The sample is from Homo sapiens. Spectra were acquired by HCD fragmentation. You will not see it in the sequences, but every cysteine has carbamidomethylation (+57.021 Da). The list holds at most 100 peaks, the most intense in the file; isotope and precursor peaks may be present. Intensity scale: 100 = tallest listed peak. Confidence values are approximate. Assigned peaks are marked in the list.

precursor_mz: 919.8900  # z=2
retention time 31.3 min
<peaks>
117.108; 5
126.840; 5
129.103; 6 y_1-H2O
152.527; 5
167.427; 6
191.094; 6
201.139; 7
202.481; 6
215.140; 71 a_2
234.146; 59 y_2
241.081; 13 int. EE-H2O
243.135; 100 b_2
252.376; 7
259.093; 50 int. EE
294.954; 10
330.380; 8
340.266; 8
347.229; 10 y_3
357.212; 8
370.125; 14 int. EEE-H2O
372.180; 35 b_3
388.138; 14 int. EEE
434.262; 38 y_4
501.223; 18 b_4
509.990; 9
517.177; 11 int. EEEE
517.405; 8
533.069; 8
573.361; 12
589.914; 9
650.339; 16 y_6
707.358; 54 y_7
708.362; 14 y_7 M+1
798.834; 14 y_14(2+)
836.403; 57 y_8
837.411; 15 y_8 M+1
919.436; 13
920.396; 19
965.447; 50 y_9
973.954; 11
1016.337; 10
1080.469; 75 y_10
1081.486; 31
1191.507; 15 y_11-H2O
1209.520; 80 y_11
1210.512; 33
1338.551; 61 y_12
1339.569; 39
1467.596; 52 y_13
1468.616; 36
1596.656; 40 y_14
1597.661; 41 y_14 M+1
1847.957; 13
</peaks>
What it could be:
1. IEEEEEDEEGSESISK: 0.99
Chemical formula: C73H115N17O38; Intensity explained: 76%; Source protein: Protein phosphatase methylesterase 1 (PPME1, Q9Y570); Protein's organism: Homo sapiens; Precursor neutral mass: 1837.765 Da